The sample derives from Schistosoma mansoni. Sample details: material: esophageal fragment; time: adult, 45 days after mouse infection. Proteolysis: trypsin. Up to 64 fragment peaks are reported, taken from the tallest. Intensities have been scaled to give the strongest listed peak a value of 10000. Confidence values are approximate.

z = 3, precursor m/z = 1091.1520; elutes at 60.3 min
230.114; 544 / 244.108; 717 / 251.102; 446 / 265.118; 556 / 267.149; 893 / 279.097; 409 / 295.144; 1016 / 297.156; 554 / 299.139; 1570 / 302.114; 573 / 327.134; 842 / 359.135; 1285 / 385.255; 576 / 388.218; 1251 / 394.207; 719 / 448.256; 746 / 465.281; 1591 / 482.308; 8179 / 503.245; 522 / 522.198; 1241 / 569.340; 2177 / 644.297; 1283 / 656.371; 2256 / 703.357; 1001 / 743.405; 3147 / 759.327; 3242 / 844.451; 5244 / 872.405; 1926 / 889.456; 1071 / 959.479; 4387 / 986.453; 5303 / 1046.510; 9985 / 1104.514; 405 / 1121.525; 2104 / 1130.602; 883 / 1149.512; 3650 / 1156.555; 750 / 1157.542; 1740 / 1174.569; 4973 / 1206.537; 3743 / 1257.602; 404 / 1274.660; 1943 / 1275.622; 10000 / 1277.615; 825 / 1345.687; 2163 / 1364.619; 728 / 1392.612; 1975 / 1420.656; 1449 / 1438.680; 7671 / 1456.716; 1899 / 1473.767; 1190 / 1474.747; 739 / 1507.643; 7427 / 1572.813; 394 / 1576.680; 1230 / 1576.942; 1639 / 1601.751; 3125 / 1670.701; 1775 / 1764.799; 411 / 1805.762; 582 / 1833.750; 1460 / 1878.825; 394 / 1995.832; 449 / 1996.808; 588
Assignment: TGDRVDDLNYGWDYYYTQSDTSSSPPIR (secure, 99%)
PTMs: none | Molecular formula: C143H203N37O52 | Precursor error: -1.1 ppm | Explained intensity: 82% | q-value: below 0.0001 | Measured neutral mass: 3270.434 Da | Residues the ladder does not order: T1-D6, P26-R28
Assignments: 385.255: y3, 482.308: y4, 569.340: y5, 656.371: y6, 743.405: y7, 844.451: y8, 959.479: y9, 1046.510: y10, 1174.569: y11, 1275.622: y12, 1438.680: y13, 1601.751: y14, 1764.799: y15, 644.297: b6, 759.327: b7, 872.405: b8, 986.453: b9, 1149.512: b10, 1206.537: b11, 1392.612: b12, 1507.643: b13, 1670.701: b14, 465.281: y4-NH3, 1156.555: y11-H2O, 1157.542: y11-NH3, 1257.602: y12-H2O, 1420.656: y13-H2O, 1121.525: a10, 1364.619: a12, 230.114: int TQ, 244.108: int GW, 251.102: int DY-CO, 265.118: int YT, 279.097: int DY, 299.139: int YY-CO, 302.114: int WD, 327.134: int YY, 359.135: int GWD, 522.198: int YGWD
Probably co-isolated: FFVNTVQAGSGALSVTVDGPSK, charge 2, m/z 1091.07; its peaks: 295.144: b2, 388.218: y4, 503.245: y5, 703.357: y7, 889.456: y9, 1130.602: y12, 1274.660: y14, 1345.687: y15, 1572.813: y17